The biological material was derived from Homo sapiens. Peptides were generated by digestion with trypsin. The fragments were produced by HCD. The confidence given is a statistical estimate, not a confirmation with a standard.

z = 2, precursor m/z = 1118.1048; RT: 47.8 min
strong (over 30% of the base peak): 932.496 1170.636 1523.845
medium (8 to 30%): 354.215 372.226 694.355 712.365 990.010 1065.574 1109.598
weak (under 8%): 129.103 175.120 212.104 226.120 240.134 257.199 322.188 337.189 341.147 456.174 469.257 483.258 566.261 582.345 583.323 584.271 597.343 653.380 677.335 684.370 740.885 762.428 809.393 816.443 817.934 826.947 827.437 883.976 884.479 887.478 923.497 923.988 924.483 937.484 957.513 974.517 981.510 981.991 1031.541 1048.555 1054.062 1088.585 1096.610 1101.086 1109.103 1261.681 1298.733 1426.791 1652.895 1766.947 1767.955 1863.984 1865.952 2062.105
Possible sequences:
  KKDPNEPQKPVSAYALFFR	0.99
Theoretical neutral mass: 2234.1848 Da
Precursor neutral mass: 2234.195 Da
Fragment ions: 175.120 (y1 +R), 322.188 (y2 +F), 469.257 (y3 +F), 582.345 (y4 +L), 653.380 (y5 +A), 816.443 (y6 +Y), 887.478 (y7 +A), 974.517 (y8 +S), 1170.636 (y10 +PV), 1298.733 (y11 +K), 1426.791 (y12 +Q), 1523.845 (y13 +P), 762.428 (y13++), 1652.895 (y14 +E), 826.947 (y14++), 1863.984 (y16 +PN), 932.496 (y16++), 990.010 (y17++ +D), 1054.062 (y18++ +K), 257.199 (b2 +KK), 372.226 (b3 +D), 583.323 (b5 +PN), 712.365 (b6 +E), 937.484 (b8 +PQ), 1065.574 (b9 +K), 827.437 (b15++), 1766.947 (b16 +L), 883.976 (b16++), 957.513 (b17++ +F), 817.934 (y14-H2O++), 923.497 (y16-H2O++), 923.988 (y16-NH3++), 354.215 (b3-H2O), 694.355 (b6-H2O), 1048.555 (b9-NH3), 684.370 (a6), 1109.103 (precursor-H2O++), 1109.598 (precursor-NH3++), 212.104 (int. PN), 226.120 (int. PQ), 341.147 (int. PNE), 456.174 (int. DPNE), 483.258 (int. EPQK), 566.261 (int. PNEPQ), 884.479 (b16++ M+1), 924.483 (y16-NH3++ M+1), 1767.955 (b16 M+1)